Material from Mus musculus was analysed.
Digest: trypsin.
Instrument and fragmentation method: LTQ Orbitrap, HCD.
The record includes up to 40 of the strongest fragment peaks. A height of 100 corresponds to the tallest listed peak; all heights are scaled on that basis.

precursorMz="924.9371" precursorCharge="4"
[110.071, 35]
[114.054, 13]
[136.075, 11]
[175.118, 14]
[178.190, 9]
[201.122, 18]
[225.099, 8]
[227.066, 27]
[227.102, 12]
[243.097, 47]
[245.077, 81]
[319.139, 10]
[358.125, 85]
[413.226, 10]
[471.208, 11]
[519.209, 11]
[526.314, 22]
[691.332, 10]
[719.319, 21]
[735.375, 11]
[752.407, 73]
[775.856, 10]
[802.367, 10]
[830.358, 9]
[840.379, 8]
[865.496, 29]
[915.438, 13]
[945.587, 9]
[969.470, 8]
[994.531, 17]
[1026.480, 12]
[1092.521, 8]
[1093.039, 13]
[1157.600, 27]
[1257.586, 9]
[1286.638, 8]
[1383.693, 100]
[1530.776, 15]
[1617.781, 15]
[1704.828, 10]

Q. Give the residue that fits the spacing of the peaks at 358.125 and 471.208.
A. Between the peaks lies a gap of 113.083, matching leucine or isoleucine (L/I), for which the residue mass is 113.084.

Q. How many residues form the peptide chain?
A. Residues: 35.

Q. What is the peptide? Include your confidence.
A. [Acetyl]-AEDLQGGGAGGPQHPVPSASHSSFPEYELPELHTR - confident

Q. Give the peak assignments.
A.
175.118 → y1 +R
413.226 → y3 +HT
526.314 → y4 +L
752.407 → y6 +PE
865.496 → y7 +L
994.531 → y8 +E
1157.600 → y9 +Y
1286.638 → y10 +E
1383.693 → y11 +P
1530.776 → y12 +F
1617.781 → y13 +S
1704.828 → y14 +S
1092.521 → y19^2
114.054 → b1 +[Acetyl]-A
243.097 → b2 +E
358.125 → b3 +D
471.208 → b4 +L
735.375 → y6-NH3
225.099 → int. SH
227.066 → int. ED-H2O
227.102 → int. PE
245.077 → int. ED
519.209 → int. PEYE
110.071 → imm. H
136.075 → imm. Y